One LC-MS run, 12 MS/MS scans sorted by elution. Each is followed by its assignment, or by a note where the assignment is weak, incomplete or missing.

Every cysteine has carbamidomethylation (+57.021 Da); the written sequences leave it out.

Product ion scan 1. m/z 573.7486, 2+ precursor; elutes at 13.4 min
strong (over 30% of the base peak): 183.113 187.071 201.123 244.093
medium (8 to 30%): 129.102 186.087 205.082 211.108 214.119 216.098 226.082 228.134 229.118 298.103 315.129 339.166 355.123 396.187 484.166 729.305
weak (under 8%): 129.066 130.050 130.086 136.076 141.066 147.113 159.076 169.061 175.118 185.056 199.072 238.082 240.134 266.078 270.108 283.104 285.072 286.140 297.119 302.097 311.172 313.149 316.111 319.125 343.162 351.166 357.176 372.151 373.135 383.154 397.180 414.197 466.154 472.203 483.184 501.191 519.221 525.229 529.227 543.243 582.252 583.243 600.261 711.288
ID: EVQGEGEVNEG
Est. probability: 99%
Formula: C45H71N13O22; Share of listed intensity explained: 69%; Bonds covered: 8 of 10; Order not fixed by the main ion series: E1-V2, E10-G11
Ion assignments:
mz,ion
205.082,y2 +EG
319.125,y3 +N
229.118,b2 +EV
357.176,b3 +Q
414.197,b4 +G
543.243,b5 +E
600.261,b6 +G
729.305,b7 +E
187.071,y2-H2O
302.097,y3-NH3
529.227,y5-H2O
211.108,b2-H2O
339.166,b3-H2O
396.187,b4-H2O
525.229,b5-H2O
582.252,b6-H2O
711.288,b7-H2O
201.123,a2
186.087,internal QG
214.119,internal VN
216.098,internal NE-CO
226.082,internal NE-H2O
228.134,internal VQ
244.093,internal NE
286.140,internal GEV
297.119,internal QGE-H2O
298.103,internal EGE-H2O
315.129,internal QGE
316.111,internal EGE
343.162,internal EVN
372.151,internal QGEG
373.135,internal GEGE
472.203,internal EVNE

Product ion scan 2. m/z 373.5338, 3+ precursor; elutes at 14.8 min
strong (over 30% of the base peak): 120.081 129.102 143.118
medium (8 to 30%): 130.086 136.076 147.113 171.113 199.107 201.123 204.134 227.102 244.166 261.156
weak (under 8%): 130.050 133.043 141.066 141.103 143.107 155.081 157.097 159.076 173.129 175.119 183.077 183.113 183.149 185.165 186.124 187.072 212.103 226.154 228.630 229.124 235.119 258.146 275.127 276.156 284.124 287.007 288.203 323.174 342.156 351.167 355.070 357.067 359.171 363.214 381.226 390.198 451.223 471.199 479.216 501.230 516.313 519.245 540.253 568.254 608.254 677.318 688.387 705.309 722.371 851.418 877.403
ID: IKPNFEEGGK
Est. probability: 95%
Formula: C50H79N13O16; Share of listed intensity explained: 39%; Bonds covered: 6 of 9; Order not fixed by the main ion series: I1-K2, P3-F5
Ion assignments:
mz,ion
147.113,y1 +K
204.134,y2 +G
261.156,y3 +G
390.198,y4 +E
519.245,y5 +E
877.403,y8 +PNF
129.102,y1-H2O
130.086,y1-NH3
186.124,y2-H2O
501.230,y5-H2O
359.171,internal PNF
120.081,imm. F

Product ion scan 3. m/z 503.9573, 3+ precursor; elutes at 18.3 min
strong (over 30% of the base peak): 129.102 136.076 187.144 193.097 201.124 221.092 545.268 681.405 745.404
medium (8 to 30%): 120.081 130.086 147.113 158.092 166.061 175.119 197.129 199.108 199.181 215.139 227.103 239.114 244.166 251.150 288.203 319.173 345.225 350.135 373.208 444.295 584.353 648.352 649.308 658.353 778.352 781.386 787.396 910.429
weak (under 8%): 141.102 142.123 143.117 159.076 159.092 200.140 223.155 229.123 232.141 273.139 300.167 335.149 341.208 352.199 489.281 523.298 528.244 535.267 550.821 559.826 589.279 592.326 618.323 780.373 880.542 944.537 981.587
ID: LTIHTAKPGM[Oxidation]VIGR
Est. probability: 99%
Formula: C66H116N20O18S; Share of listed intensity explained: 26%; Bonds covered: 9 of 13; Order not fixed by the main ion series: L1-T2, I3-H4, A6-K7, G9-M10
Ion assignments:
mz,ion
175.119,y1 +R
232.141,y2 +G
345.225,y3 +I
444.295,y4 +V
648.352,y6 +GM[Oxidation]
745.404,y7 +P
373.208,y7++
944.537,y9 +AK
523.298,y10++ +T
215.139,b2 +LT
158.092,y1-NH3
584.353,y6-CH4SO
681.405,y7-CH4SO
341.208,y7-CH4SO++
880.542,y9-CH4SO
981.587,y10-CH4SO
197.129,b2-H2O
187.144,a2

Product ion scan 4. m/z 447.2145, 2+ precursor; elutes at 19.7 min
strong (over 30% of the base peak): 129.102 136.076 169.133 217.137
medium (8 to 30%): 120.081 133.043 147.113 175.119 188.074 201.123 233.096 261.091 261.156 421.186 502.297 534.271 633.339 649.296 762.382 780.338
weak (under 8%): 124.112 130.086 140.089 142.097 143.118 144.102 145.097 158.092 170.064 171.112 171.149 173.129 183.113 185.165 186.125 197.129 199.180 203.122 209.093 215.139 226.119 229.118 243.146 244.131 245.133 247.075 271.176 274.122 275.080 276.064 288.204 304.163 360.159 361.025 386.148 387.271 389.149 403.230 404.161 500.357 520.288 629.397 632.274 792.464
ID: MEMVVER
Est. probability: 95%
Formula: C36H64N10O12S2; Share of listed intensity explained: 16%; Bonds covered: 6 of 6; Order not fixed by the main ion series: none
Ion assignments:
mz,ion
175.119,y1 +R
304.163,y2 +E
403.230,y3 +V
502.297,y4 +V
633.339,y5 +M
762.382,y6 +E
261.091,b2 +ME
158.092,y1-NH3
233.096,a2

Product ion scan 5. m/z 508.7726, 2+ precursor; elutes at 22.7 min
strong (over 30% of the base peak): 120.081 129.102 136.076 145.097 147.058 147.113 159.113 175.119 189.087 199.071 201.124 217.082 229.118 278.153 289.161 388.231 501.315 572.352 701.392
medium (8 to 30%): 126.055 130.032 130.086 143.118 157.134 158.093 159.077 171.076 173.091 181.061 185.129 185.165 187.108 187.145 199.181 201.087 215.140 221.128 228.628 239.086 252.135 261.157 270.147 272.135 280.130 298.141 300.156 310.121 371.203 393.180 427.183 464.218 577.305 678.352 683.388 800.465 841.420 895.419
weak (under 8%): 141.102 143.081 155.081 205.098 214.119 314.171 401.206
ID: ESVEALVNR
Est. probability: 99%
Formula: C42H73N13O16; Share of listed intensity explained: 40%; Bonds covered: 7 of 8; Order not fixed by the main ion series: E1-S2
Ion assignments:
mz,ion
175.119,y1 +R
289.161,y2 +N
388.231,y3 +V
501.315,y4 +L
572.352,y5 +A
701.392,y6 +E
800.465,y7 +V
217.082,b2 +ES
158.093,y1-NH3
272.135,y2-NH3
371.203,y3-NH3
683.388,y6-H2O
199.071,b2-H2O
298.141,b3-H2O
427.183,b4-H2O
189.087,a2
300.156,internal VEA
314.171,internal EAL

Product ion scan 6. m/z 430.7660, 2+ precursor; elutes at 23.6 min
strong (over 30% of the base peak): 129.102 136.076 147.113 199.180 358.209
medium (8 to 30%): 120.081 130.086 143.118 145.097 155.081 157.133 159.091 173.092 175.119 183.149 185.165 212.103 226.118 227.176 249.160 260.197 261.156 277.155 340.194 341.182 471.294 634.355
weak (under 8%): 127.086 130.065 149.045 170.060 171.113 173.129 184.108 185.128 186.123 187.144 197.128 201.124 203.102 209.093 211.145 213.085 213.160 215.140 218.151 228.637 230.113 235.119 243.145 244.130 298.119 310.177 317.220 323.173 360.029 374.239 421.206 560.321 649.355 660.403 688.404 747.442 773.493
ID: IIYLPNK
Est. probability: 95%
Formula: C42H69N9O10; Share of listed intensity explained: 62%; Bonds covered: 6 of 6; Order not fixed by the main ion series: none
Ion assignments:
mz,ion
147.113,y1 +K
261.156,y2 +N
358.209,y3 +P
471.294,y4 +L
634.355,y5 +Y
747.442,y6 +I
227.176,b2 +II
129.102,y1-H2O
130.086,y1-NH3
243.145,y2-H2O
244.130,y2-NH3
341.182,y3-NH3
199.180,a2
183.149,internal LP-CO
184.108,internal PN-CO
211.145,internal LP
212.103,internal PN
249.160,internal IY-CO
277.155,internal IY
136.076,imm. Y

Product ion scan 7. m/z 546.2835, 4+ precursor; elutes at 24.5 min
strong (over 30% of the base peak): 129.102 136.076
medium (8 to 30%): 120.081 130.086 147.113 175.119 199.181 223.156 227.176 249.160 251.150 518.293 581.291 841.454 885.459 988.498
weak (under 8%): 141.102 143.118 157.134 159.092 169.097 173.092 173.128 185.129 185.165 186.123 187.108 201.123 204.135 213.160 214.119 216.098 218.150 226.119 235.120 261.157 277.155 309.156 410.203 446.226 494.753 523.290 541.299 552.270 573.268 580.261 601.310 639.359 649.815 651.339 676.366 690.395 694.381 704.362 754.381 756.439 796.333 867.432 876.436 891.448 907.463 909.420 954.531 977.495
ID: GTHFHPGANVGIGKDDTLFAK
Est. probability: 60%
Ion assignments:
mz,ion
147.113,y1 +K
218.150,y2 +A
694.381,y6
580.261,b5
129.102,y1-H2O
130.086,y1-NH3
201.123,y2-NH3
676.366,y6-H2O
977.495,y9-NH3
552.270,a5
120.081,imm. F

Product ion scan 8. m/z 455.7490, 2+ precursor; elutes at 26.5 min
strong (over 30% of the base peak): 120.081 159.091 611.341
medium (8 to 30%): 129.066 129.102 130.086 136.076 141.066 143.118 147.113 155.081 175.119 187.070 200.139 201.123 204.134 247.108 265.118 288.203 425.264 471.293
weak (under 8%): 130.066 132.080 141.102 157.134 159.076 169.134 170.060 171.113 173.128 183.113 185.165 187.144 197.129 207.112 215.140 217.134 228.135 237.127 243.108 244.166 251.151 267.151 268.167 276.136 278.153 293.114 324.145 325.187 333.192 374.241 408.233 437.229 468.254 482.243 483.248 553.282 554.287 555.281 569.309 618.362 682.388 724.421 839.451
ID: ADIWHLR
Est. probability: 95%
Formula: C42H63N13O10; Share of listed intensity explained: 27%; Bonds covered: 6 of 6; Order not fixed by the main ion series: none
Ion assignments:
mz,ion
175.119,y1 +R
288.203,y2 +L
425.264,y3 +H
611.341,y4 +W
724.421,y5 +I
839.451,y6 +D
187.070,b2 +AD
408.233,y3-NH3
159.076,a2
437.229,internal IWH
159.091,imm. W

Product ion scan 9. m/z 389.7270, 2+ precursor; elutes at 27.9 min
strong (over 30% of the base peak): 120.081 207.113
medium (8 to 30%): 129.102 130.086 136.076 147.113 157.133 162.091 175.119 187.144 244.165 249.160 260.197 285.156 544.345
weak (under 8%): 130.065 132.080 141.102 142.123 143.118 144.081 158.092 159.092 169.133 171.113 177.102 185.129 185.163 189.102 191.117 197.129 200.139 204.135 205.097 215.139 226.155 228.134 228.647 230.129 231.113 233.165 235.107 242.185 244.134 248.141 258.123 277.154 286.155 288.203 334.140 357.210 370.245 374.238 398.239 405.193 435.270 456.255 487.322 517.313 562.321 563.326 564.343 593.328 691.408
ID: SFGLNLK
Est. probability: 95%
Formula: C36H59N9O10; Share of listed intensity explained: 67%; Bonds covered: 6 of 6; Order not fixed by the main ion series: none
Ion assignments:
mz,ion
147.113,y1 +K
260.197,y2 +L
374.238,y3 +N
487.322,y4 +L
244.165,y4++
544.345,y5 +G
691.408,y6 +F
235.107,b2 +SF
129.102,y1-H2O
130.086,y1-NH3
242.185,y2-H2O
357.210,y3-NH3
207.113,a2
143.118,internal GL-CO
171.113,internal GL
177.102,internal FG-CO
200.139,internal LN-CO
205.097,internal FG
228.134,internal LN
285.156,internal GLN
398.239,internal GLNL
120.081,imm. F

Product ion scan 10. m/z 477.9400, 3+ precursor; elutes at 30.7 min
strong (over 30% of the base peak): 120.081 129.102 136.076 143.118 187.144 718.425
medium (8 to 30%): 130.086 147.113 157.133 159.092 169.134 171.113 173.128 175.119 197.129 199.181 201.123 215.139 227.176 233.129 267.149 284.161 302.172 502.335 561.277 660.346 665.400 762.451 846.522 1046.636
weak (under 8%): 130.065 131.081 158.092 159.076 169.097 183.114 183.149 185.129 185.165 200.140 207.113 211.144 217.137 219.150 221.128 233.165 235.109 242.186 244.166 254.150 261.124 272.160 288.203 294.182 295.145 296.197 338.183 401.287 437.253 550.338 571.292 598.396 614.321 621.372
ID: MDKPVVPYTILR
Est. probability: 90%
Formula: C66H110N16O17S; Share of listed intensity explained: 14%; Bonds covered: 7 of 11; Order not fixed by the main ion series: M1-V5
Ion assignments:
mz,ion
175.119,y1 +R
288.203,y2 +L
401.287,y3 +I
502.335,y4 +T
665.400,y5 +Y
762.451,y6 +P
571.292,b5
158.092,y1-NH3
136.076,imm. Y
Apparently also in the isolation window: AVTLSLKPAIVYR/3 at m/z 477.63, with b2 171.113, b3 272.160, y2 338.183, y3 437.253, y4 550.338, y5 621.372, y6 718.425, y7 846.522, y9 1046.636

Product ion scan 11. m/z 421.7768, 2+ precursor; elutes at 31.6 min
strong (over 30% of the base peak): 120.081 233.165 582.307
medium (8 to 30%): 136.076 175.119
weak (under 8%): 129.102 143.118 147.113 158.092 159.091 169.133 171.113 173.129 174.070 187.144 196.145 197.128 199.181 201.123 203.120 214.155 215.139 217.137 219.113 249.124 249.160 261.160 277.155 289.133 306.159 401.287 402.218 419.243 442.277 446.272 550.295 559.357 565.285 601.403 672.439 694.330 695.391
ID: AVIIGTLR
Est. probability: 60%
Ion assignments:
mz,ion
175.119,y1 +R
446.272,y4 +GTL
559.357,y5 +I
672.439,y6 +I
171.113,b2 +AV
158.092,y1-NH3
143.118,a2

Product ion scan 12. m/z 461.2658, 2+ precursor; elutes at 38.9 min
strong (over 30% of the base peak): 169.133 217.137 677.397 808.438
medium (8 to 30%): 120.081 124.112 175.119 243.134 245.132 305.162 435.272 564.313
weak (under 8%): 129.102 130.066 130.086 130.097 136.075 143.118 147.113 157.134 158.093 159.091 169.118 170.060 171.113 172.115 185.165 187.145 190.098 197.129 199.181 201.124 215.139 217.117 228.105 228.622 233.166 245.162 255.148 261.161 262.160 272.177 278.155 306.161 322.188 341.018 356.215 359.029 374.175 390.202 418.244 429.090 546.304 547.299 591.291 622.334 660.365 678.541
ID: IMLELFR
Est. probability: 98%
Formula: C43H72N10O10S; Share of listed intensity explained: 66%; Bonds covered: 6 of 6; Order not fixed by the main ion series: none
Ion assignments:
mz,ion
175.119,y1 +R
322.188,y2 +F
435.272,y3 +L
564.313,y4 +E
677.397,y5 +L
808.438,y6 +M
245.132,b2 +IM
158.093,y1-NH3
305.162,y2-NH3
418.244,y3-NH3
546.304,y4-H2O
660.365,y5-NH3
217.137,a2
215.139,internal LE-CO
233.166,internal LF-CO
243.134,internal LE
261.161,internal LF
356.215,internal LEL
374.175,internal MLE
390.202,internal ELF
120.081,imm. F

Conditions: Peptides were generated by digestion with trypsin. Spectra were acquired by HCD fragmentation; the instrument was Q Exactive HF.